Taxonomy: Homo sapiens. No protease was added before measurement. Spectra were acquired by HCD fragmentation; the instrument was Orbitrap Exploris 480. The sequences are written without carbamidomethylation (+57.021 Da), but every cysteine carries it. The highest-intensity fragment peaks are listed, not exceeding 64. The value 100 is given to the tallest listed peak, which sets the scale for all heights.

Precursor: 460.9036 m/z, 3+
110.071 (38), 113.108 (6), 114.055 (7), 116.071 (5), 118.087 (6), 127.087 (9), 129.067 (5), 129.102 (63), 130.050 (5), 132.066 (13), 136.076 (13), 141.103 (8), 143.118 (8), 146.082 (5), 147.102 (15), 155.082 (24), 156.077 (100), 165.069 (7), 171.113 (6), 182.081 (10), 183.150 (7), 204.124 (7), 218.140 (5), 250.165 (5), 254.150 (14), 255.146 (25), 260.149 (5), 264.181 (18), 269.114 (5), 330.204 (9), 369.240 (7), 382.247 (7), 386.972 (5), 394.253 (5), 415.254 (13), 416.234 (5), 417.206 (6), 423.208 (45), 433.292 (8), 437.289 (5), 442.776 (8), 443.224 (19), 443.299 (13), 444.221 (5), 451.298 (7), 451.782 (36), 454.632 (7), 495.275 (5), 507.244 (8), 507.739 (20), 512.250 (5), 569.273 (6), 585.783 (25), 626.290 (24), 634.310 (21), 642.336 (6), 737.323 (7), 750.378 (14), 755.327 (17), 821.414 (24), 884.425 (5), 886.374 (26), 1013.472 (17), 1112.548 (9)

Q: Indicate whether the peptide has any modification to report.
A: Negative.

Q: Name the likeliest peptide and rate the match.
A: IPGVKMEGGGAEVH, probability 99%

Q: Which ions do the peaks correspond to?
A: 110.071: imm. H; 156.077: y1; 183.150: a2; 254.150: int PGV; 255.146: y2; 382.247: int PGVK; 416.234: int GVKM; 423.208: y13+++; 507.739: y10++; 512.250: y5; 569.273: y6; 585.783: y12++; 626.290: y7; 634.310: y13++; 737.323: y8-H2O; 755.327: y8; 886.374: y9